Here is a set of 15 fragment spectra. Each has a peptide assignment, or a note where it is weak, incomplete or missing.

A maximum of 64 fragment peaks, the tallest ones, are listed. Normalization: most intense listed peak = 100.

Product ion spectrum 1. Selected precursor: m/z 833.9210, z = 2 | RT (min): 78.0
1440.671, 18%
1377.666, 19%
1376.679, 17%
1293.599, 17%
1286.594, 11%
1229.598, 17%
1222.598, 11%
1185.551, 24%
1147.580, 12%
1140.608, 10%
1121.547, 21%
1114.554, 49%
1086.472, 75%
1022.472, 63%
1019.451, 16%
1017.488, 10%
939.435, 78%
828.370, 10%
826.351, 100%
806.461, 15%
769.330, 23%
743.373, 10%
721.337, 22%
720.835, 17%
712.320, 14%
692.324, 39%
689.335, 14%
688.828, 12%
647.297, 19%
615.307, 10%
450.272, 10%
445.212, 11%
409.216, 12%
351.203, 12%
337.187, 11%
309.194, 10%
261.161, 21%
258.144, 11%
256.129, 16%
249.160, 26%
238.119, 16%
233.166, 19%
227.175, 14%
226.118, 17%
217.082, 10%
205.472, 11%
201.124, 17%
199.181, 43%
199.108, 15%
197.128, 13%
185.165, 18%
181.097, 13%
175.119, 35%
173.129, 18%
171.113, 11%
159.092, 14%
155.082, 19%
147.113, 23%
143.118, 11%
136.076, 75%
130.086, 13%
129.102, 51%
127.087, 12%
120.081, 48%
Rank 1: LLGPTVM[+15.9949]LGGC[+71.0371]EFSR [0.70]
Peak assignments: 826.351 = y7, 939.435 = y8, 1086.472 = y9, 1022.472 = y9-CH4SO, 120.081 = F immonium, 199.181 = a2, 692.324 = y12++, 175.119 = y1, 1185.551 = y10, 769.330 = y6, 721.337 = y13++ isotope, 1121.547 = y10-CH4SO, 1440.671 = y13, 720.835 = y13++, 238.119 = internal-GPT-H2O, 256.129 = internal-GPT, 227.175 = b2, 409.216 = y3, 1222.598 = y11-CH4SO, 1286.594 = y11, 445.212 = internal-PTVM[+15.9949]

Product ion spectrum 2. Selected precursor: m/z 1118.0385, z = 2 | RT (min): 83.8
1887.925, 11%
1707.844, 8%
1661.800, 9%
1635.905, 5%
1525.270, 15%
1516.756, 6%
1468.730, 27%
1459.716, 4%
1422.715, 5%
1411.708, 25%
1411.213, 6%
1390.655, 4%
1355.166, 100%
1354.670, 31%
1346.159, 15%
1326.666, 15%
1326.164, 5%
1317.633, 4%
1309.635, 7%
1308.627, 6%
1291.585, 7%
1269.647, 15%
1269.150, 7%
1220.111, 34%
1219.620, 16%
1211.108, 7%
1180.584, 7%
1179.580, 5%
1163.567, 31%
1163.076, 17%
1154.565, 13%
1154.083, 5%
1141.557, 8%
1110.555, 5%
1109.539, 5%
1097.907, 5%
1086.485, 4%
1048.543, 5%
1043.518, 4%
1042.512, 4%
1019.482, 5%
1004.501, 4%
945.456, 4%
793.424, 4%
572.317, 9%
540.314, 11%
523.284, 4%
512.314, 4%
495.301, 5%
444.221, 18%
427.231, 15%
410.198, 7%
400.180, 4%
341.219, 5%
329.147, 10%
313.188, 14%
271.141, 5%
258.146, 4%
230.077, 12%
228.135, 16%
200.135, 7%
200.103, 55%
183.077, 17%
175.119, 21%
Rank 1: [+57.0215]-GDVAEGDLIEHFSQFGTVEK [0.30]; alternatively GD[+57.0215]VAEGDLIEHFSQFGTVEK [0.05]
Localization is not certain.
Peak assignments, assuming the first: 230.077 = b2, 329.147 = b3, 1309.635 = y11 isotope, 1291.585 = y11-NH3, 1308.627 = y11, 1516.756 = y13-H2O, 1109.539 = precursor-NH3++, 1179.580 = y10, 400.180 = b4, 945.456 = y17-NH3++, 1043.518 = y9 isotope, 1042.512 = y9, 258.146 = y2-H2O

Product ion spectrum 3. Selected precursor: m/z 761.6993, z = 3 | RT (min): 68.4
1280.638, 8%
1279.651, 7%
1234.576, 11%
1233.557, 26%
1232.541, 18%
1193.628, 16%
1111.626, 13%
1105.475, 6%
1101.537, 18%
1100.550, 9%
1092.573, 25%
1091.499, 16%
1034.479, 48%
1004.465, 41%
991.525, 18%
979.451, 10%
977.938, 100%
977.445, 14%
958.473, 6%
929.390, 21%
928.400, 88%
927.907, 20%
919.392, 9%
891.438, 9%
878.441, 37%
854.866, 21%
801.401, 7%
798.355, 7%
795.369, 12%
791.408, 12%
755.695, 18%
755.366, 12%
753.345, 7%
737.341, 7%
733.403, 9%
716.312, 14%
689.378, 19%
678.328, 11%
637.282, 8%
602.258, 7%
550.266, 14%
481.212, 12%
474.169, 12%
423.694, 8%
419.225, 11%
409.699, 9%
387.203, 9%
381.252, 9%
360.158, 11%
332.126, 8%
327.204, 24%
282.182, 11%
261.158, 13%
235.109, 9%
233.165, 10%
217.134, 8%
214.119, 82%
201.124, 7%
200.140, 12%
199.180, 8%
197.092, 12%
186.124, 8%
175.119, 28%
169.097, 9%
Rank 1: M[+15.9949]QTDKPFDQ[-17.0265]TTISLQMGTNK [0.30]
Peak assignments: 878.441 = y8, 1092.573 = y10, 991.525 = y9, 755.695 = precursor-H2O+++, 1193.628 = y11, 550.266 = y5, 261.158 = y2, 791.408 = y7, 474.169 = b4-H2O, 481.212 = b8-H2O++, 419.225 = y4, 360.158 = internal-PFD, 678.328 = y6, 387.203 = y7-H2O++, 423.694 = b7-H2O++, 602.258 = b5-H2O

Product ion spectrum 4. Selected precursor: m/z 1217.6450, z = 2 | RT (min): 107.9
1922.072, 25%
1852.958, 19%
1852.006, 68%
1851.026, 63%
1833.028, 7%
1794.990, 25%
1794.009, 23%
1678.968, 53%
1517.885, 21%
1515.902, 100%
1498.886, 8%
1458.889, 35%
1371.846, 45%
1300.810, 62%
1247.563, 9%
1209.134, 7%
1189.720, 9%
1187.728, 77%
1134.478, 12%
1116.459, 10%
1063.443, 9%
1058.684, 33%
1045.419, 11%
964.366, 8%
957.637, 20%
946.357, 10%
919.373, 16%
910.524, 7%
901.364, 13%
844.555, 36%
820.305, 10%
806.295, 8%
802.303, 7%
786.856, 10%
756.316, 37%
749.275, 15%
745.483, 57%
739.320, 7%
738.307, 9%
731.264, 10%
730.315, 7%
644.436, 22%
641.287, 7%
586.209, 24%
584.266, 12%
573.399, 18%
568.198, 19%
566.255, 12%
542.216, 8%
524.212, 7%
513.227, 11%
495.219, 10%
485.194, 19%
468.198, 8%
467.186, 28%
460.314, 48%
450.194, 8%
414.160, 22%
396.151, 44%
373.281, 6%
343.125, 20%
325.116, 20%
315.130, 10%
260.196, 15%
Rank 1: AVSD[-18.0106]ASAGDYGSAIETLVTAISLIK [0.45]; alternatively AVSDAS[-18.0106]AGDYGSAIETLVTAISLIK [0.20]; alternatively AVS[-18.0106]DASAGDYGSAIETLVTAISLIK [0.20]
Localization is not certain.
Peak assignments, assuming the first: 1515.902 = y15, 1187.728 = y11, 1851.026 = y18, 1300.810 = y12, 745.483 = y7, 1678.968 = y16, 460.314 = y4, 1371.846 = y13, 756.316 = b9, 844.555 = y8, 1458.889 = y14, 1058.684 = y10, 1922.072 = y19, 1794.009 = y17, 644.436 = y6, 343.125 = internal-SD[-18.0106]AS, 957.637 = y9, 573.399 = y5, 919.373 = b10, 260.196 = y2, 901.364 = b10-H2O, 1134.478 = b13, 566.255 = b7-H2O, 584.266 = b7, 1045.419 = b12-H2O, 513.227 = b6, 495.219 = b6-H2O, 1116.459 = b13-H2O, 1247.563 = b14, 1063.443 = b12, 738.307 = b9-H2O, 1498.886 = y15-NH3, 641.287 = b8, 1833.028 = y18-H2O, 1209.134 = precursor-NH3++, 373.281 = y3

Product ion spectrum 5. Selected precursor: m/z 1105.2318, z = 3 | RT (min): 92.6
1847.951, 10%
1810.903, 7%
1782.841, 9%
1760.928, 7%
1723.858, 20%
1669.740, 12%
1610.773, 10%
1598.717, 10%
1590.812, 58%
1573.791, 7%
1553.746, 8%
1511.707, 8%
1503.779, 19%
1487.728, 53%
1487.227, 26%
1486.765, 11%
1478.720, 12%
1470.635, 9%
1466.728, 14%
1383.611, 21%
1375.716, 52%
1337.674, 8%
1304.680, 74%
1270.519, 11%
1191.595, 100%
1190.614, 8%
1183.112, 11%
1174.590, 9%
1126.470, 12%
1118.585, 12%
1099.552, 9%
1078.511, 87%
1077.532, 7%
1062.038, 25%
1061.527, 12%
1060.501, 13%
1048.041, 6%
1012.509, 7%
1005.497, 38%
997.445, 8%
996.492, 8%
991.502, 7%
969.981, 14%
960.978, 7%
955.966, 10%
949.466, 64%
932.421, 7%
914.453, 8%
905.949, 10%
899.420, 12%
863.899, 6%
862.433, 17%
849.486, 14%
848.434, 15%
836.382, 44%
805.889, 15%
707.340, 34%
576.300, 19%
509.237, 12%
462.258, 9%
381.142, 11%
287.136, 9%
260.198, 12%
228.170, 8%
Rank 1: IVKPN[-17.0265]GEKPDEFESGISQALLELEMNSDLK [0.70]
Peak assignments: 1191.595 = y10, 1078.511 = y9, 1304.680 = y11, 949.466 = y8, 1590.812 = y14, 1487.728 = y27++ isotope, 1375.716 = y12, 836.382 = y7, 1005.497 = b19++, 707.340 = y6, 1487.227 = y27++, 1062.038 = b20++, 1723.858 = b16, 576.300 = y5, 1503.779 = y13, 862.433 = b16++, 805.889 = b15++, 969.981 = b18++, 1466.728 = b13, 849.486 = b8, 1060.501 = y9-H2O, 509.237 = internal-PN[-17.0265]GEK, 1118.585 = b21++, 260.198 = y2, 1183.112 = b22++, 381.142 = internal-PN[-17.0265]GE, 1486.765 = y13-NH3, 905.949 = b17++, 1610.773 = b15, 1847.951 = y17, 462.258 = y4, 1174.590 = b22-NH3++, 287.136 = internal-SQA, 1099.552 = precursor-NH3+++, 1190.614 = b11, 1553.746 = b14, 228.170 = internal-VK, 996.492 = b19-H2O++, 1337.674 = b12, 1760.928 = y16, 1573.791 = y14-NH3, 960.978 = b18-H2O++, 1810.903 = b17

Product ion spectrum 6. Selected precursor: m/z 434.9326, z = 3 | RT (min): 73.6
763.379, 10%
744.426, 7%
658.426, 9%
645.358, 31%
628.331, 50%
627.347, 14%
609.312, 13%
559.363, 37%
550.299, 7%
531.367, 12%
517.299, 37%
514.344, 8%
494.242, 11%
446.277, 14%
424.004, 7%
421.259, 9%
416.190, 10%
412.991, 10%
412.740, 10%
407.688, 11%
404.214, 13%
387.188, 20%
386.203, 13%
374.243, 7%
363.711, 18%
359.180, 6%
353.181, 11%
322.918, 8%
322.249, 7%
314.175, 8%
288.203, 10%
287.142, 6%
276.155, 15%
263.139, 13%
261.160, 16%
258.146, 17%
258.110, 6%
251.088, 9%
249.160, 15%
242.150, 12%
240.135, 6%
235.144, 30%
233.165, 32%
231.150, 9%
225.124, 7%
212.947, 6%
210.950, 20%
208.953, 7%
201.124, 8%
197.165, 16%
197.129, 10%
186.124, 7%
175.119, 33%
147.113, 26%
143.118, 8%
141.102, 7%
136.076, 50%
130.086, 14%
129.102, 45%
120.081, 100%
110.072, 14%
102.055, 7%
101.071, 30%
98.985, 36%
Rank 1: [+57.0215]-KLFLVQLQEK [0.75]; alternatively K[+57.0215]LFLVQLQEK [0.10]
Localization is not certain.
Peak assignments, assuming the first: 120.081 = F immonium, 628.331 = y5-NH3, 129.102 = y1-H2O, 517.299 = y4, 559.363 = b4, 233.165 = internal-LF-CO, 645.358 = y5, 101.071 = Q immonium, 147.113 = y1, 387.188 = y3-NH3, 363.711 = y6-H2O++, 258.146 = y2-H2O, 261.160 = internal-LF, 276.155 = y2, 627.347 = y5-H2O, 446.277 = b3, 130.086 = y1-NH3, 386.203 = y3-H2O, 404.214 = y3, 531.367 = a4, 242.150 = internal-QL, 658.426 = b5, 314.175 = y5-H2O++, 374.243 = internal-LFL, 186.124 = b1, 102.055 = E immonium, 744.426 = y6, 141.102 = b2-H2O++, 258.110 = internal-QE

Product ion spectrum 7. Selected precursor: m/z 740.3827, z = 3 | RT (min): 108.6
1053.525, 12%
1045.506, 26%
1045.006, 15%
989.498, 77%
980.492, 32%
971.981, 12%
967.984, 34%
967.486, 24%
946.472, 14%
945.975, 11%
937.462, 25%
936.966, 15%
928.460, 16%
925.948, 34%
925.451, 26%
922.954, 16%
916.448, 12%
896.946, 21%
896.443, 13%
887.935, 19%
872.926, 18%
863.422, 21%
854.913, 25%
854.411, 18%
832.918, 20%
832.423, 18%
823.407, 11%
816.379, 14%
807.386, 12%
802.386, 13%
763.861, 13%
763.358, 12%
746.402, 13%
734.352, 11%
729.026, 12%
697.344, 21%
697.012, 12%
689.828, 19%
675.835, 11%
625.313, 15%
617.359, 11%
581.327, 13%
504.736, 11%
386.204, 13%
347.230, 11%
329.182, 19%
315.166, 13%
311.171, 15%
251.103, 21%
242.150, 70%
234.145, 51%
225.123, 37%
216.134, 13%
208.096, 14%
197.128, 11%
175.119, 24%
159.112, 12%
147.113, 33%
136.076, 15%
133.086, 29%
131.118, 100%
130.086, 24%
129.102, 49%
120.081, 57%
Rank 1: LQSVQALTEIQEFISFISK with a calcium ion in place of two protons (+37.947 Da); the site is not settled [0.90]
Peak assignments: 989.498 = y17++, 242.150 = b2, 120.081 = F immonium, 234.145 = y2, 129.102 = y1-H2O, 225.123 = b2-NH3, 147.113 = y1, 980.492 = y17-H2O++, 1045.506 = y18-NH3++ isotope, 937.462 = y16-NH3++, 130.086 = y1-NH3, 896.946 = y15++ isotope, 832.918 = y14++ isotope, 329.182 = b3, 689.828 = y11++, 887.935 = y15-NH3++, 832.423 = y14++, 1045.006 = y18-NH3++, 625.313 = y10++, 936.966 = y16-H2O++, 311.171 = b3-H2O, 946.472 = y16++ isotope, 315.166 = internal-QSV, 216.134 = y2-H2O, 896.443 = y15++, 581.327 = y5, 386.204 = internal-SVQA, 1053.525 = y18++, 347.230 = y3, 504.736 = y8++, 823.407 = y14-H2O++, 945.975 = y16++

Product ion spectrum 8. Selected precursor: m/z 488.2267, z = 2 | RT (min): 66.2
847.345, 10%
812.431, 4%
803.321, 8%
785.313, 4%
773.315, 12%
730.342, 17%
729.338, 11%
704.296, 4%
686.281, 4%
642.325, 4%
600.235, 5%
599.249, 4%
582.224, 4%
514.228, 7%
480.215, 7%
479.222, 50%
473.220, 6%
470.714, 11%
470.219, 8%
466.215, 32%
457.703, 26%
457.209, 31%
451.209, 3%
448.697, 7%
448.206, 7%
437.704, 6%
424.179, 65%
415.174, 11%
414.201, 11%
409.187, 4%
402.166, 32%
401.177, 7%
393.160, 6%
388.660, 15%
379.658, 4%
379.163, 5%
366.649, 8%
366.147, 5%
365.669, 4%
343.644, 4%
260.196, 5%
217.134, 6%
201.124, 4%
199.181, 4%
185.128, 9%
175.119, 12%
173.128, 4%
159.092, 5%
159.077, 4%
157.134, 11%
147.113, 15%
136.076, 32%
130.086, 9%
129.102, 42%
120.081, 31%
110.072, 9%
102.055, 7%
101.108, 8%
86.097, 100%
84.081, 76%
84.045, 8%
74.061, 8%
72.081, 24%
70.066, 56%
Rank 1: TGISDVFAK plus a calcium ion in place of two protons (+37.947 Da), site not determined [0.60]
Peak assignments: 86.097 = L/I immonium, 84.081 = K-NH3 immonium, 479.222 = precursor-H2O++, 129.102 = y1-H2O, 120.081 = F immonium, 72.081 = V immonium, 147.113 = y1, 130.086 = y1-NH3, 74.061 = a1, 101.108 = K immonium, 437.704 = y8++, 600.235 = y5-NH3, 704.296 = y6, 343.644 = y6-H2O++, 599.249 = y5-H2O, 686.281 = y6-H2O, 159.077 = b2, 201.124 = y2-NH3

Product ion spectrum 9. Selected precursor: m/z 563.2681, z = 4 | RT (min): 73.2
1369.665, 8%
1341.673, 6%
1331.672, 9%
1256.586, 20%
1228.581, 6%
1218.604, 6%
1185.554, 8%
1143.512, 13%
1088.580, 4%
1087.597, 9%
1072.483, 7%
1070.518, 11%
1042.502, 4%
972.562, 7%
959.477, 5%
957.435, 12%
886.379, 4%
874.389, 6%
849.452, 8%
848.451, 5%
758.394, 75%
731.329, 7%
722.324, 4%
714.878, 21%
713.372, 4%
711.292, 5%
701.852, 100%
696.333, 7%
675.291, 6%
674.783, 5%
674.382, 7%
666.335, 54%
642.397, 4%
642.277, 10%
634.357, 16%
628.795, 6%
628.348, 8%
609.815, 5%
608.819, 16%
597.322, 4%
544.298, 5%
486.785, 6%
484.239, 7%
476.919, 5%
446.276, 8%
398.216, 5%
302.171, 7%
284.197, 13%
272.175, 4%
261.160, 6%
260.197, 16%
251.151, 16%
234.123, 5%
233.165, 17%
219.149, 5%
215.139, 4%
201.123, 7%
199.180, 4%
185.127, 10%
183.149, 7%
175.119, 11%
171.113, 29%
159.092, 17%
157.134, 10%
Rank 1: SKELTTEIDNNIEQISSYK with a calcium ion in place of two protons (+37.947 Da); the site is not settled [0.40]
Peak assignments: 484.239 = y4, 731.329 = y12++, 1228.581 = b11-NH3, 675.291 = y11++ isotope, 1341.673 = b12-NH3, 674.783 = y11++, 722.324 = y12-H2O++, 597.322 = y5

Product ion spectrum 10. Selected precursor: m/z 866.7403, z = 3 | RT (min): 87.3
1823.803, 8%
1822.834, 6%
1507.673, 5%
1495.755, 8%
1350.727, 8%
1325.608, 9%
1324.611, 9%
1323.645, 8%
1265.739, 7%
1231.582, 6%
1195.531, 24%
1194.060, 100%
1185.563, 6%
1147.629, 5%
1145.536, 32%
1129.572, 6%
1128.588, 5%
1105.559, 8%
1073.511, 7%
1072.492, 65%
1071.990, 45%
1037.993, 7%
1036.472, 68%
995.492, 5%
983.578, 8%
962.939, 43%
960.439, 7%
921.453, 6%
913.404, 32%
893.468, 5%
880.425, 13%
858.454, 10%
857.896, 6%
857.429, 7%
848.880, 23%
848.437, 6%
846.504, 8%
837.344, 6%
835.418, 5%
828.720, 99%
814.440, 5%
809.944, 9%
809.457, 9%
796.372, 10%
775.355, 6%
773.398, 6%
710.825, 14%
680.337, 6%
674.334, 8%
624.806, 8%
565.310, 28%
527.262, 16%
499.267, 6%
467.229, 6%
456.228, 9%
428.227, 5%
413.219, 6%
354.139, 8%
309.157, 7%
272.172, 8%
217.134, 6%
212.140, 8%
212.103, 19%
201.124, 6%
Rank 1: GGPPFAFVEFED[+57.0215]PRDAEDAVYGR [0.70]
Peak assignments: 1194.060 = y20++, 828.720 = y21+++, 1036.472 = y17++, 1072.492 = y18++ isotope, 1071.990 = y18++, 962.939 = y16++, 913.404 = y15++, 1145.536 = y19++, 565.310 = y5, 848.880 = y14++, 212.103 = b3, 527.262 = b6, 710.825 = y12++, 880.425 = y8, 796.372 = y20+++, 456.228 = b5, 674.334 = b7, 624.806 = y11++, 309.157 = b4, 413.219 = internal-PPFA, 775.355 = y13++, 680.337 = y6, 1231.582 = y11-NH3, 499.267 = a6, 773.398 = b8, 428.227 = a5

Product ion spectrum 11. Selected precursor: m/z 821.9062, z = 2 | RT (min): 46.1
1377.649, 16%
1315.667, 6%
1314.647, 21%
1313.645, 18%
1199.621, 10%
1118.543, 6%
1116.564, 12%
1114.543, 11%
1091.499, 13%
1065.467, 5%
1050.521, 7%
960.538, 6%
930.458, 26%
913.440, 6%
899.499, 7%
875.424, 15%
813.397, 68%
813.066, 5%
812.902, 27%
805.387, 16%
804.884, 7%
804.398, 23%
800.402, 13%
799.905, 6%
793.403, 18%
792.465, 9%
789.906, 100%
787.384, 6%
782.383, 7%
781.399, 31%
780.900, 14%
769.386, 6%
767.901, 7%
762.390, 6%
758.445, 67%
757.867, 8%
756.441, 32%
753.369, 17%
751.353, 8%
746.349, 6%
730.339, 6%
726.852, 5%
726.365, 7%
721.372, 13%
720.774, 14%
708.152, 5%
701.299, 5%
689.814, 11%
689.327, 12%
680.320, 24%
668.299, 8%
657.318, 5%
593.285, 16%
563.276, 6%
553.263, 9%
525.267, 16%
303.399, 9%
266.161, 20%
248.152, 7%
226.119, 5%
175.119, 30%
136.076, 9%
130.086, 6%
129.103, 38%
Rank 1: HKNM[+15.9949]SVHLSPC[+71.0371]FR [0.70]
Peak assignments: 789.906 = precursor-CH4SO++, 813.397 = precursor-NH3++, 175.119 = y1, 812.902 = precursor-H2O++, 930.458 = y7, 680.320 = y5, 1314.647 = y11-CH4SO isotope, 266.161 = b2, 1313.645 = y11-CH4SO, 793.403 = y6, 753.369 = y12++, 1377.649 = y11, 593.285 = y4, 721.372 = y12-CH4SO++, 1116.564 = y9, 689.327 = y11++, 248.152 = b2-H2O, 1050.521 = b9, 913.440 = y7-NH3

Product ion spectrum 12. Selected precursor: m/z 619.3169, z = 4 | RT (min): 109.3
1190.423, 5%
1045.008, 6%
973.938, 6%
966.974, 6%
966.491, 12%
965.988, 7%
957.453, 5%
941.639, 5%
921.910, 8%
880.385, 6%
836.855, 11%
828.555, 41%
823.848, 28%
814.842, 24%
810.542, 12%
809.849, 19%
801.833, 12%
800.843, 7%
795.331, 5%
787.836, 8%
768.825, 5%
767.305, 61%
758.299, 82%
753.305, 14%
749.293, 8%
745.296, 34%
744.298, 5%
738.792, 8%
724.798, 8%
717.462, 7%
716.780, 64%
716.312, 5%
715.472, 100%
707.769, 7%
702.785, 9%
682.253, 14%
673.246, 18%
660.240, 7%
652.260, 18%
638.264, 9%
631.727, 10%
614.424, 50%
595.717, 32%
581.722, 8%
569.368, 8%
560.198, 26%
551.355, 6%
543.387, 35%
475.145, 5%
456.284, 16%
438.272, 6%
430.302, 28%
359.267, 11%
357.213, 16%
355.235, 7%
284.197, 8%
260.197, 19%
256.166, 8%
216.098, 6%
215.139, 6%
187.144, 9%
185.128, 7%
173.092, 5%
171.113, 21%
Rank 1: AVSGASAGDYSDAIETLLTAIAVIK and a potassium ion in place of a proton (+37.956 Da), position not fixed by the fragments [0.90]
Peak assignments: 715.472 = y7, 614.424 = y6, 828.555 = y8, 543.387 = y5, 430.302 = y4, 171.113 = b2, 260.197 = y2, 357.213 = internal-TAIA, 966.491 = y18++ isotope, 810.542 = y8-H2O, 359.267 = y3, 256.166 = internal-AIA, 284.197 = internal-IAV, 965.988 = y18++, 355.235 = internal-AIAV, 216.098 = internal-SGA, 941.639 = y9

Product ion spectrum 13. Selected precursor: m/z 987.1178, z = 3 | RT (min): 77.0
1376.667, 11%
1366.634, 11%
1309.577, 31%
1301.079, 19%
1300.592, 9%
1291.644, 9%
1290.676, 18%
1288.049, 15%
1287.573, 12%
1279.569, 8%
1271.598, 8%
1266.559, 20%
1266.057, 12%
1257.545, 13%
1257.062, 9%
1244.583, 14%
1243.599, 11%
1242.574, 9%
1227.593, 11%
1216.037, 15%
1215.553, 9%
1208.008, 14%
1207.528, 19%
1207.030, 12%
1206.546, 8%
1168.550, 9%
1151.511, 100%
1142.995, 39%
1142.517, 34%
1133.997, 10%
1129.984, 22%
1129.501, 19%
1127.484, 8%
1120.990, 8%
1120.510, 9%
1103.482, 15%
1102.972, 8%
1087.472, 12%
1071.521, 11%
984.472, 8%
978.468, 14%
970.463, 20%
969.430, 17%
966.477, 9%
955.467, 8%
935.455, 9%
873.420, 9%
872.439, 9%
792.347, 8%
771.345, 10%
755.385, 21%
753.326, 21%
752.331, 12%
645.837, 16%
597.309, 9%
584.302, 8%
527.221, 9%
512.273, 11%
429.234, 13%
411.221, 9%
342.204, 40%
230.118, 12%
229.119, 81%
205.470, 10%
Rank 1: DLLSTQPSETLASSDSFASTQPTHSWK with a calcium ion in place of two protons (+37.947 Da) (unlocalised) [0.40]
Peak assignments: 1151.511 = y21++, 229.119 = b2, 342.204 = b3, 1142.995 = y21-NH3++, 1142.517 = y21-H2O++, 1309.577 = y24++, 755.385 = b7, 1266.559 = y23++ isotope, 1301.079 = y24-NH3++, 1207.528 = y22-NH3++ isotope, 1103.482 = y20++ isotope, 429.234 = b4, 1257.545 = y23-NH3++, 1207.030 = y22-NH3++, 1266.057 = y23++, 512.273 = b5-H2O, 1376.667 = y12, 1071.521 = y9, 1168.550 = b11-NH3, 1257.062 = y23-H2O++, 1215.553 = y22++, 966.477 = y8-H2O, 411.221 = b4-H2O, 984.472 = y8, 1102.972 = y20++, 1271.598 = y11-H2O, 1206.546 = y22-H2O++

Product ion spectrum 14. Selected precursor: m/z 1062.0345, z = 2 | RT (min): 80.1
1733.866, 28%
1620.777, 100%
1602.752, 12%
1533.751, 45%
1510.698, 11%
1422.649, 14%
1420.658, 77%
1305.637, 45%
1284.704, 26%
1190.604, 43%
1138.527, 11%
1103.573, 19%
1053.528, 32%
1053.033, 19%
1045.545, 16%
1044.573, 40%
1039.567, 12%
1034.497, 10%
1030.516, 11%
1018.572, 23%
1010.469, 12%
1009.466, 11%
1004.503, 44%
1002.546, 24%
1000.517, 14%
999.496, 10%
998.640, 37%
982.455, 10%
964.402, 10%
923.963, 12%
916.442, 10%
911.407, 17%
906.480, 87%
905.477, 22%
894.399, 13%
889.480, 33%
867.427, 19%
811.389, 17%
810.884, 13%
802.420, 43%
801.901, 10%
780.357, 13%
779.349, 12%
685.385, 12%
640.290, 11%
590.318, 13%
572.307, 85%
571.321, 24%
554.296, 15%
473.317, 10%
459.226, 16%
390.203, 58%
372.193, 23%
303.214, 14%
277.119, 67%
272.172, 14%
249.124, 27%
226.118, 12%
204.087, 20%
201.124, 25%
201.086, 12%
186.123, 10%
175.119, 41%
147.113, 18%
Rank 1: EFLLSLDDSVDE[+57.0215]TEAVKR [0.35]; alternatively EFLLSLDDSVDETE[+57.0215]AVKR [0.35]
Localization is not certain.
Peak assignments, assuming the first: 1620.777 = y14, 572.307 = b5-H2O, 1420.658 = b12, 277.119 = b2, 390.203 = b3, 1533.751 = y13, 1305.637 = y11, 1004.503 = y8, 1190.604 = y10, 175.119 = y1, 889.480 = y7, 1053.528 = precursor-NH3++, 1733.866 = y15, 249.124 = a2, 201.124 = internal-LS, 372.193 = b3-H2O, 1053.033 = precursor-H2O++, 867.427 = y15++, 1103.573 = y9, 811.389 = y14++ isotope, 303.214 = y2, 590.318 = b5, 810.884 = y14++, 685.385 = b6-H2O, 1602.752 = y14-H2O, 923.963 = y16++, 201.086 = internal-EA, 473.317 = y4

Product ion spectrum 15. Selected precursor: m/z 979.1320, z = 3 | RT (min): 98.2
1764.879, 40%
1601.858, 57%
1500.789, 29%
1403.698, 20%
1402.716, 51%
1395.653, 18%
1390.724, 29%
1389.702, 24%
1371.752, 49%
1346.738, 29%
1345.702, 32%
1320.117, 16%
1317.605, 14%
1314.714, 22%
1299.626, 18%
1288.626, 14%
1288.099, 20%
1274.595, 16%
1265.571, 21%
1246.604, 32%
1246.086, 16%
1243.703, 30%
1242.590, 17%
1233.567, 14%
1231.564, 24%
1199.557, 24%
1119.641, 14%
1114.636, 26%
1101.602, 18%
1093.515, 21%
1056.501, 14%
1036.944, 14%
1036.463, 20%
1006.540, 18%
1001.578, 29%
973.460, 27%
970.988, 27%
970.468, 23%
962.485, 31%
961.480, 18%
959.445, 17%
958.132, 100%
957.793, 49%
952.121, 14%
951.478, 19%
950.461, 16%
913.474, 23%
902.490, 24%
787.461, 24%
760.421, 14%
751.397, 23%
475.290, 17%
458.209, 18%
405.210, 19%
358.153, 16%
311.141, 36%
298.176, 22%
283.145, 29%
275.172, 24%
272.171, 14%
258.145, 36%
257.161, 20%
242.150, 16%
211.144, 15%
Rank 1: SPLM[+15.9949]SEFQSQISSNPELAAIFESIQK + a potassium ion in place of a proton (+37.956 Da) (site open) [0.40]
Peak assignments: 958.132 = precursor-CH4SO+++ isotope, 957.793 = precursor-CH4SO+++, 258.145 = y2-NH3, 973.460 = precursor-NH3+++, 275.172 = y2, 751.397 = y6, 298.176 = b3, 257.161 = y2-H2O, 1006.540 = y9, 475.290 = y4, 959.445 = b9-CH4SO, 1246.086 = y22++, 1119.641 = y10

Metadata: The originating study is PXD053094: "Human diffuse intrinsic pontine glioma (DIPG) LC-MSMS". The sample was taken from Homo sapiens. Sample conditions: material: anti-Flag immunoprecipitate from whole-cell lysate; extract: Flag affinity pull-down, SDS-PAGE gel bands. Proteins were subjected to digestion with trypsin. The spectra come from Q Exactive HF, and fragmentation was by HCD.